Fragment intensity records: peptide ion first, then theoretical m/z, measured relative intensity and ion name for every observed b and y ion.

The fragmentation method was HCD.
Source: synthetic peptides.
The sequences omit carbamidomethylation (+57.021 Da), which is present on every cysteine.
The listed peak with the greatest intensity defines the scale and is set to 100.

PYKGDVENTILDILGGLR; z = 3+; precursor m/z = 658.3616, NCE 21
175.119:3.1 (y1)
261.123:2.0 (b2)
288.203:1.8 (y2)
314.711:1.3 (y6^2)
345.224:12.9 (y3)
372.224:1.6 (y7^2)
389.218:3.2 (b3)
395.193:2.8 (b7^2)
402.246:77.0 (y4)
428.766:13.1 (y8^2)
452.214:4.0 (b8^2)
485.308:4.9 (y9^2)
502.738:35.2 (b9^2)
515.330:56.9 (y5)
535.832:3.3 (y10^2)
559.280:67.7 (b10^2)
561.267:2.1 (b5)
615.822:29.9 (b11^2)
628.414:19.6 (y6)
660.335:5.6 (b6)
673.335:53.7 (b12^2)
729.877:38.1 (b13^2)
743.441:67.0 (y7)
764.422:1.6 (y14^2)
786.419:29.9 (b14^2)
789.378:6.6 (b7)
814.930:6.3 (b15^2)
843.441:1.5 (b16^2)
856.525:100.0 (y8)
899.983:1.8 (b17^2)
903.421:6.0 (b8)
938.512:1.7 (y17^2)
969.609:11.3 (y9)
1004.468:13.0 (b9)
1070.657:2.6 (y10)
1117.552:11.4 (b10)
1345.663:2.8 (b12)

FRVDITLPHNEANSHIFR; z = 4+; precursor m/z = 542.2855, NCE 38
175.119:52.1 (y1)
259.640:4.5 (b4^2)
286.669:30.3 (y4^2)
304.177:11.3 (b2)
322.187:64.0 (y2)
330.185:11.2 (y5^2)
366.706:15.2 (b6^2)
387.206:4.9 (y6^2)
408.867:50.6 (y10^3)
422.725:6.5 (y7^2)
435.271:100.0 (y3)
441.218:38.0 (y11^3)
487.246:7.1 (y8^2)
518.272:99.2 (b4)
540.303:13.2 (b9^2)
544.268:20.2 (y9^2)
572.330:32.1 (y4)
597.325:17.9 (b10^2)
612.797:61.6 (y10^2)
631.356:56.2 (b5)
659.362:25.3 (y5)
661.323:29.9 (y11^2)
661.846:38.8 (b11^2)
697.365:14.3 (b12^2)
732.404:83.8 (b6)
754.386:7.3 (b13^2)
773.405:21.3 (y6)
844.442:27.3 (y7)
845.488:80.2 (b7)
973.485:29.8 (y8)
1079.600:5.0 (b9)
1087.528:51.2 (y9)
1224.587:3.8 (y10)

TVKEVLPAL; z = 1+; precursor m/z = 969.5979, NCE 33
201.123:6.9 (b2)
300.192:39.6 (y3)
329.218:19.5 (b3)
413.276:23.1 (y4)
458.261:70.1 (b4)
557.329:74.9 (b5)
670.413:100.0 (b6)
767.466:6.1 (b7)
769.482:8.6 (y7)
838.503:7.6 (b8)

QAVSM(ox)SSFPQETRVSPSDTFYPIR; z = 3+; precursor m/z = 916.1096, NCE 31
175.119:12.2 (y1)
200.103:29.8 (b2)
299.171:27.3 (b3)
385.256:4.5 (y3)
719.378:4.7 (y12^2)
769.902:19.7 (y13^2)
796.435:26.2 (y6)
834.423:8.2 (y14^2)
898.452:9.6 (y15^2)
946.979:100.0 (y16^2)
1020.513:34.9 (y17^2)
1064.029:27.6 (y18^2)
1095.547:13.7 (y9)
1107.545:59.4 (y19^2)
1181.063:9.9 (y20^2)
1182.579:10.2 (y10)
1224.579:34.0 (y21^2)
1274.113:14.7 (y22^2)
1281.647:6.5 (y11)

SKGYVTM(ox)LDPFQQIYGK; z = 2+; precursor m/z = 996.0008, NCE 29
147.113:7.3 (y1)
204.134:31.7 (y2)
216.134:17.6 (b2)
273.156:5.4 (b3)
367.198:68.6 (y3)
436.219:13.7 (b4)
480.282:19.3 (y4)
535.287:27.1 (b5)
608.340:14.5 (y5)
636.335:10.1 (b6)
692.334:5.9 (b12^2)
728.861:2.4 (y12^2)
736.399:10.1 (y6)
756.364:15.4 (b13^2)
778.395:1.9 (y13^2)
783.371:7.4 (b7)
812.906:5.0 (b14^2)
883.467:3.3 (y7)
888.437:1.4 (y15^2)
894.437:3.3 (b15^2)
896.455:11.3 (b8)
922.948:2.3 (b16^2)
952.485:2.2 (y16^2)
980.520:100.0 (y8)
1011.482:51.6 (b9)
1095.547:29.9 (y9)
1208.631:20.1 (y10)
1255.603:6.4 (b11)
1355.666:10.5 (y11)
1383.661:8.1 (b12)
1456.714:24.8 (y12)
1511.720:6.9 (b13)
1555.782:9.6 (y13)
1624.804:6.1 (b14)
1775.867:3.8 (y15)
1787.867:3.1 (b15)

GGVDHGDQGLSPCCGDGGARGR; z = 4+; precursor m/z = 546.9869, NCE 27
175.119:0.8 (y1)
214.119:0.8 (b3)
232.140:1.0 (y2)
287.164:12.0 (y6^2)
319.630:0.7 (b7^2)
355.815:2.3 (y10^3)
373.189:3.4 (y8^2)
383.659:0.9 (b8^2)
388.166:47.2 (y11^3)
412.170:2.0 (b9^2)
417.177:11.8 (y12^3)
453.204:11.3 (y9^2)
466.204:1.4 (b5)
468.712:1.3 (b10^2)
512.228:7.7 (b11^2)
533.219:20.1 (y10^2)
573.322:6.7 (y6)
581.746:100.0 (y11^2)
625.262:40.5 (y12^2)
638.253:3.9 (b7)
681.804:1.6 (y13^2)
710.314:4.6 (y14^2)
766.311:4.6 (b8)
823.333:21.0 (b9)
936.417:8.1 (b10)
1023.449:6.5 (b11)

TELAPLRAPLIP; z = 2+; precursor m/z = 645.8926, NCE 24
116.071:72.0 (y1)
231.098:25.5 (b2)
344.182:26.0 (b3)
415.219:28.0 (b4)
531.819:32.2 (b10^2)
588.361:38.5 (b11^2)
876.567:51.8 (y8)
1062.631:62.3 (b10)
1175.715:100.0 (b11)

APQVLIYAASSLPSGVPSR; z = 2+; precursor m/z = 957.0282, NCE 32
169.097:3.8 (b2)
175.119:5.2 (y1)
297.156:21.1 (b3)
359.204:33.6 (y3)
396.224:41.8 (b4)
458.272:1.4 (y4)
509.308:48.5 (b5)
515.294:2.5 (y5)
602.326:2.7 (y6)
622.392:19.4 (b6)
699.378:49.5 (y7)
785.456:9.3 (b7)
812.462:13.2 (y8)
856.493:7.4 (b8)
899.495:17.4 (y9)
927.530:3.9 (b9)
986.527:35.7 (y10)
1057.564:48.0 (y11)
1128.601:57.7 (y12)
1291.664:100.0 (y13)
1404.748:50.3 (y14)
1517.832:32.8 (y15)
1616.901:9.8 (y16)
1744.959:3.2 (y17)

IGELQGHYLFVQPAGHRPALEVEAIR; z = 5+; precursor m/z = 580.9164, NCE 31
171.113:8.2 (b2)
175.119:6.1 (y1)
288.203:1.1 (y2)
294.179:1.1 (y5^2)
300.155:6.8 (b3)
359.240:7.0 (y3)
368.193:0.4 (b7^2)
413.239:0.8 (b4)
430.914:0.9 (y11^3)
449.725:3.8 (b8^2)
449.921:0.9 (y12^3)
473.600:0.9 (y13^3)
488.283:7.4 (y4)
505.951:30.3 (y14^3)
541.298:0.6 (b5)
548.637:0.4 (y15^3)
577.338:1.5 (y10^2)
579.801:6.2 (b10^2)
587.351:4.9 (y5)
629.335:1.3 (b11^2)
630.683:0.3 (y17^3)
635.336:0.2 (b17^3)
645.867:2.9 (y11^2)
668.378:0.3 (y18^3)
674.378:19.4 (y12^2)
693.364:1.3 (b12^2)
709.897:11.1 (y13^2)
716.394:1.5 (y6)
722.732:0.4 (y19^3)
729.060:0.3 (b20^3)
735.378:1.4 (b7)
758.423:100.0 (y14^2)
768.418:0.5 (y20^3)
772.075:0.4 (b21^3)
787.426:0.7 (y21^3)
805.920:0.4 (b15^2)
822.452:7.6 (y15^2)
830.112:0.3 (y22^3)
867.806:0.4 (y23^3)
871.987:2.4 (y16^2)
898.442:5.4 (b8)
945.521:1.0 (y17^2)
952.500:0.3 (b17^2)
997.568:2.0 (y9)
1002.063:0.4 (y18^2)
1011.526:2.7 (b9)
1083.595:0.4 (y19^2)
1157.608:0.8 (b21^2)
1158.594:3.5 (b10)
1257.663:0.9 (b11)

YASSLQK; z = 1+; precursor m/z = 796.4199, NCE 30
275.171:100.0 (y2)
388.255:60.5 (y3)
409.172:17.7 (b4)
475.287:19.9 (y4)
522.256:34.4 (b5)
562.320:82.3 (y5)
650.314:37.2 (b6)

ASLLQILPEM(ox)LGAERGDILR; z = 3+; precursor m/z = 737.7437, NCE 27
159.076:1.6 (b2)
175.119:1.7 (y1)
272.160:20.4 (b3)
385.245:18.3 (b4)
401.287:5.3 (y3)
493.773:1.0 (y9^2)
513.303:13.0 (b5)
550.315:1.1 (y10^2)
623.832:3.1 (y11^2)
626.387:13.3 (b6)
688.354:1.7 (y12^2)
736.880:100.0 (y13^2)
739.471:4.1 (b7)
793.422:87.5 (y14^2)
849.964:82.8 (y15^2)
905.972:14.5 (b17^2)
913.993:71.1 (y16^2)
970.535:14.8 (y17^2)
1027.077:1.3 (y18^2)

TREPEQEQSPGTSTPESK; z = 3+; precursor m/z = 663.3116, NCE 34
147.113:5.5 (y1)
234.145:22.2 (y2)
258.156:8.5 (b2)
307.151:6.2 (b5^2)
363.187:3.4 (y3)
371.180:11.0 (b6^2)
387.199:18.7 (b3)
435.701:18.5 (b7^2)
452.225:59.1 (y9^2)
460.240:56.9 (y4)
484.251:4.5 (b4)
495.741:4.7 (y10^2)
499.731:6.4 (b8^2)
543.247:16.5 (b9^2)
561.288:11.0 (y5)
613.294:43.6 (b5)
648.320:15.6 (y6)
741.353:45.6 (b6)
749.368:13.8 (y7)
806.389:33.1 (y8)
870.395:44.3 (b7)
903.442:100.0 (y9)
990.474:26.8 (y10)
998.454:21.6 (b8)
1085.486:31.5 (b9)
1247.575:2.1 (y12)